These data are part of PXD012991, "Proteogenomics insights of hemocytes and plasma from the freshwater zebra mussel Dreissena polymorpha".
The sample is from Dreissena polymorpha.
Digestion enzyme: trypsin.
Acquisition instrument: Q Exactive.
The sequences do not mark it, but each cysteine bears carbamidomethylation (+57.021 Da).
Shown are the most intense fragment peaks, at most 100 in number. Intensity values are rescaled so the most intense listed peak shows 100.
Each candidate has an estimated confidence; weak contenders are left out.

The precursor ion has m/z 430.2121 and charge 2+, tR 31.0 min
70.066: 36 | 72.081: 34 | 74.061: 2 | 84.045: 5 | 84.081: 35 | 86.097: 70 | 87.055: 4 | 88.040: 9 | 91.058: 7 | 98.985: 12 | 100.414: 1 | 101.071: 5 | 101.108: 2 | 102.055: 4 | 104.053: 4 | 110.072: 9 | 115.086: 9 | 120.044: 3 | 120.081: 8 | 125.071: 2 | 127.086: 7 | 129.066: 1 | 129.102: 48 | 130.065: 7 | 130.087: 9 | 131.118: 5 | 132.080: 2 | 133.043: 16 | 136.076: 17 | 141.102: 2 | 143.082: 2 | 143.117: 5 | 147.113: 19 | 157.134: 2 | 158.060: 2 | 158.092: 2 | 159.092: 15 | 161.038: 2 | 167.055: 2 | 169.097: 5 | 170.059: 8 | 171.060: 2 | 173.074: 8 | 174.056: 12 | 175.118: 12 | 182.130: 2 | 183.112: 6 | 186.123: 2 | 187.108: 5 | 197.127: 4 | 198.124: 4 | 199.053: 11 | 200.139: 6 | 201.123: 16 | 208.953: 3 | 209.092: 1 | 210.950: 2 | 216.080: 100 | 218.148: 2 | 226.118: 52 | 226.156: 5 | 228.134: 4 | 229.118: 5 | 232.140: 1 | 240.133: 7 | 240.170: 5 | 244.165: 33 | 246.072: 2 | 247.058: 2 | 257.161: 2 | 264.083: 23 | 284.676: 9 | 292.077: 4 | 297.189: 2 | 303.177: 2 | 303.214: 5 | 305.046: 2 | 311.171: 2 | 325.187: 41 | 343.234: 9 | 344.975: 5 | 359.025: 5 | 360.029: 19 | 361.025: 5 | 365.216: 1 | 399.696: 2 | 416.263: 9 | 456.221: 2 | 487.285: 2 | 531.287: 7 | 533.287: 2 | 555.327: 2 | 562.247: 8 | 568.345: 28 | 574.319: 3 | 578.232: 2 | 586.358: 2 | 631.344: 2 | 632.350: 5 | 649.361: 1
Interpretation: CMPQVPK [70%]
Observed mass: 858.410 Da
Matched peaks:
imm P: 70.066
imm V: 72.081
imm Q-NH3: 84.045
imm K-NH3: 84.081
imm Q: 101.071
imm K: 101.108
imm M: 104.053
y1-H2O: 129.102
y1-NH3: 130.087
a1: 133.043
y1: 147.113
y2-H2O: 226.156
y2: 244.165
a2: 264.083
y5++: 284.676
b2: 292.077
int(PQV): 325.187
y3: 343.234
y5: 568.345